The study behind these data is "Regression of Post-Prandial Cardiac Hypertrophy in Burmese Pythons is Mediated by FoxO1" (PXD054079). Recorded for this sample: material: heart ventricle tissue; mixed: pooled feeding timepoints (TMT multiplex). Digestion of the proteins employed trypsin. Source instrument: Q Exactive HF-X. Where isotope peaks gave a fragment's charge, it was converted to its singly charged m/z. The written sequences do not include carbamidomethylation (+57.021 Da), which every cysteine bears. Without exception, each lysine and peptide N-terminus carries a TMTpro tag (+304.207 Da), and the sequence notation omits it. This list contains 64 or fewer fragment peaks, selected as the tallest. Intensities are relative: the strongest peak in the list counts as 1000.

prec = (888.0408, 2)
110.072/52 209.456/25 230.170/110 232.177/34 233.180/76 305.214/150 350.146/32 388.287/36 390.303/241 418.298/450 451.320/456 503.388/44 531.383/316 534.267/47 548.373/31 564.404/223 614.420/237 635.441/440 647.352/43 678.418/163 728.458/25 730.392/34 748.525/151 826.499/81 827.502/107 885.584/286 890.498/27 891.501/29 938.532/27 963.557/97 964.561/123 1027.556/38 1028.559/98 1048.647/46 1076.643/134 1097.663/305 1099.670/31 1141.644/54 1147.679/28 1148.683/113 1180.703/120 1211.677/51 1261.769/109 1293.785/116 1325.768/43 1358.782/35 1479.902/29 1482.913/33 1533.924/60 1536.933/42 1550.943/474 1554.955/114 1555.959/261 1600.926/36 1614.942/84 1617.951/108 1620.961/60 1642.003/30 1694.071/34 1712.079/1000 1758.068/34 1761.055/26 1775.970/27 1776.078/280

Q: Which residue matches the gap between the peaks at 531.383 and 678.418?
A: The two peaks differ by 147.035; this matches methionine (M) with oxidation, residue mass 147.035.

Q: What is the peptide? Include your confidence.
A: ILM[Oxidation]PDHIAIK (0.99)

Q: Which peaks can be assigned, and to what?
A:
- 110.072: Imm-H
- 305.214: whole tag
- 350.146: int(PDH)
- 390.303: a1
- 418.298: b1
- 451.320: y1
- 503.388: a2
- 531.383: b2
- 534.267: int(PDHIA)
- 564.404: y2
- 614.420: b3-CH4SO
- 635.441: y3
- 647.352: int(PDHIAI)
- 678.418: b3
- 748.525: y4
- 826.499: b5-CH4SO
- 885.584: y5
- 890.498: b5
- 891.501: b5 isotope
- 963.557: b6-CH4SO
- 1027.556: b6
- 1076.643: b7-CH4SO
- 1097.663: y7
- 1147.679: b8-CH4SO
- 1180.703: y8-CH4SO
- 1211.677: b8
- 1293.785: y9-CH4SO